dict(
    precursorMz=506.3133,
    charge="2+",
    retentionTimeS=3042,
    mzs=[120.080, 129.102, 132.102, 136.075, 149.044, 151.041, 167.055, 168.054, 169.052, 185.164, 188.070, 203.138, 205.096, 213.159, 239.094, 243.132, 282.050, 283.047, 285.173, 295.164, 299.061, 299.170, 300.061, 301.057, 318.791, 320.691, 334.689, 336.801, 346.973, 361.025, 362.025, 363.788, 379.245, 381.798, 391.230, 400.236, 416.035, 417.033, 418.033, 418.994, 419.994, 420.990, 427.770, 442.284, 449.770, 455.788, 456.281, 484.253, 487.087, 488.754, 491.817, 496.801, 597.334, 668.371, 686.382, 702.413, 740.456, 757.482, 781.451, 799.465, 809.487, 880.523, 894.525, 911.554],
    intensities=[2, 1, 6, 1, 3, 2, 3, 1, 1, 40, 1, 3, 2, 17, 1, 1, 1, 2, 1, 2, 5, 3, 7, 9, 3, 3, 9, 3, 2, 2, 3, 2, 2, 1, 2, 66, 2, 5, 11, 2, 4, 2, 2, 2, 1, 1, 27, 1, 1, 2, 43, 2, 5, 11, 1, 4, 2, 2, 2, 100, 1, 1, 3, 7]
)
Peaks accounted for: 132.102 is y1, 185.164 is a2, 203.138 is y2, 213.159 is b2, 243.132 is internal EL, 391.230 is y7-H2O(2+), 400.236 is y7(2+), 449.770 is y8(2+), 484.253 is internal PTRE, 597.334 is internal PTREL, 668.371 is internal PTRELA, 702.413 is y6, 781.451 is y7-H2O, 799.465 is y7, 809.487 is b7, 880.523 is b8
Putative peptide: IVPTRELAL
Confidence: 65%
Next best: LVPTRELAL (15%); LVLAPTREL (15%)

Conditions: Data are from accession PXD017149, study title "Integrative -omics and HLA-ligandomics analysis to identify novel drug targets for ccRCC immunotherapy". Sample: Homo sapiens. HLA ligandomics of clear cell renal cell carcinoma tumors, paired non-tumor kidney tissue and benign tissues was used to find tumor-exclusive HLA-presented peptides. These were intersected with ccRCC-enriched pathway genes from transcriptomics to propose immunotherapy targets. Recorded for this sample: material: tumor tissue; clinical group: clear cell renal cell carcinoma; extract: HLA class I peptides (W6/32 immunoprecipitation). Proteolytic digestion was not part of the sample preparation. Acquired on LTQ Orbitrap with HCD.